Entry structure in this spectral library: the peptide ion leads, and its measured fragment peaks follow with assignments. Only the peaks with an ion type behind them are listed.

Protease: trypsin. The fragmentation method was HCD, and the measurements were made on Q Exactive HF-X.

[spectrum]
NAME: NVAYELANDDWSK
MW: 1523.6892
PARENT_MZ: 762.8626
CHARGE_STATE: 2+
129.104	5 (y1-H2O)
130.088	6 (y1-NH3)
136.078	11 (Imm-Y)
147.115	7 (y1)
159.094	3 (Imm-W)
186.126	100 (a2)
197.094	3 (b2-NH3)
207.115	8 (int. AY-CO)
214.121	77 (b2)
234.148	8 (y2)
235.111	9 (int. AY)
257.164	3 (a3)
265.122	2 (int. YE-CO)
267.149	4 (b3-H2O)
268.132	6 (b3-NH3)
285.159	47 (b3)
293.117	5 (int. YE)
345.110	2 (int. NDD)
364.154	7 (int. AYE)
416.145	2 (int. ANDD)
420.230	11 (y3)
430.213	2 (b4-H2O)
448.225	4 (b4)
477.241	3 (int. AYEL)
535.257	10 (y4)
549.275	2 (a5)
560.245	2 (b5-NH3)
577.266	4 (b5)
650.281	5 (y5)
690.354	2 (b6)
747.297	2 (y6-NH3)
835.368	23 (y7)
948.455	22 (y8)
1059.488	4 (y9-H2O)
1077.497	17 (y9)
1240.564	19 (y10)
1294.576	2 (y11-NH3)
1311.602	27 (y11)
Chance of being right: 0.99

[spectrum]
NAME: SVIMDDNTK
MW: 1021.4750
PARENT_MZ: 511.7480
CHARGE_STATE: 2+
104.054	8 (Imm-M)
129.104	100 (y1-H2O)
130.088	21 (y1-NH3)
147.114	30 (y1)
159.115	83 (a2)
169.099	12 (b2-H2O)
187.110	41 (b2)
248.164	11 (y2)
300.196	6 (b3)
362.209	7 (y3)
477.237	9 (y4)
592.264	24 (y5)
723.307	42 (y6)
836.391	37 (y7)
Chance of being right: 0.90

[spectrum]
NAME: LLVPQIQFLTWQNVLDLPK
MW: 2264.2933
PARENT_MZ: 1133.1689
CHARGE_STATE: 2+
101.072	14 (Imm-Q)
120.082	17 (Imm-F)
129.104	10 (y1-H2O)
147.115	11 (y1)
199.183	37 (a2)
226.159	11 (y2-H2O)
227.178	100 (b2)
244.169	95 (y2)
325.190	18 (int. VPQ)
326.247	10 (b3)
339.207	76 (int. PQI)
357.255	30 (y3)
467.268	45 (int. PQIQ)
472.283	23 (y4)
490.274	18 (int. QFLT)
585.372	26 (y5)
614.339	32 (int. PQIQF)
727.422	26 (int. PQIQFL)
798.481	20 (y7)
926.545	22 (y8)
962.037	13 (y16-NH3++)
970.549	70 (y16++)
971.048	91 (y16++ iso1)
1112.625	35 (y9)
1213.673	59 (y10)
1326.756	31 (y11)
1455.827	23 (y12-H2O)
1473.832	33 (y12)
1584.854	14 (y13-NH3)
1601.884	27 (y13)
1714.968	14 (y14)
1715.975	18 (y14 iso1)
Chance of being right: 0.99